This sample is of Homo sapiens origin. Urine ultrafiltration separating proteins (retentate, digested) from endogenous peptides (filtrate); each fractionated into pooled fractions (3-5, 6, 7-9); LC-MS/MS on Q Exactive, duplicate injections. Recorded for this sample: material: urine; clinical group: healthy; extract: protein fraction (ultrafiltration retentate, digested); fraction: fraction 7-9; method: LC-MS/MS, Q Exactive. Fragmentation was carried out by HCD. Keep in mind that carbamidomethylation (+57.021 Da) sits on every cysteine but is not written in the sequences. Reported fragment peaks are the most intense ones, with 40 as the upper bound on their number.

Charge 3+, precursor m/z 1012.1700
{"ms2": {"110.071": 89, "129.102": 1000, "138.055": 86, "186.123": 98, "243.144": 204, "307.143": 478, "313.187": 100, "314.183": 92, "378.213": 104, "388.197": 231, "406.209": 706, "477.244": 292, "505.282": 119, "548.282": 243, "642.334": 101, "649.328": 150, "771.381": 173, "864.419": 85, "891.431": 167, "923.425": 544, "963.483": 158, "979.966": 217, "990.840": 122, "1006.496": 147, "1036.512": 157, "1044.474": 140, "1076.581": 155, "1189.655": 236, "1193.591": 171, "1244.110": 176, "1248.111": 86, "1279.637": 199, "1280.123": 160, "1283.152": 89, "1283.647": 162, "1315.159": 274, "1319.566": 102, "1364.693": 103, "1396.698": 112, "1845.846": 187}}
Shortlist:
1) GGKYAATSQVLLPSKDVM(ox)QGTDEHVVCK [99%]
PTMs: oxidation on M18; Molecular formula: C129H212N36O44S2; Precursor error: -0.6 ppm; Intensity explained: 92%; Bond coverage: 16 of 27; Organism: Homo sapiens
Assigned peaks: 307.143 -> y2, 505.282 -> y4, 642.334 -> y5, 771.381 -> y6, 1044.474 -> y9, 1319.566 -> y11, 1845.846 -> y16, 923.425 -> y16^2, 979.966 -> y17^2, 1036.512 -> y18^2, 1193.591 -> y21^2, 1244.110 -> y22^2, 1279.637 -> y23^2, 1396.698 -> y25^2, 243.144 -> b3, 406.209 -> b4, 477.244 -> b5, 548.282 -> b6, 649.328 -> b7, 864.419 -> b9, 963.483 -> b10, 1076.581 -> b11, 1189.655 -> b12, 1315.159 -> b25^2, 1364.693 -> b26^2, 129.102 -> y1-H2O, 891.431 -> y16-CH4SO^2, 388.197 -> b4-H2O, 378.213 -> a4, 990.840 -> p-CH4SO^3, 1006.496 -> p-NH3^3, 186.123 -> GK internal, 313.187 -> PSK internal, 110.071 -> imm(H)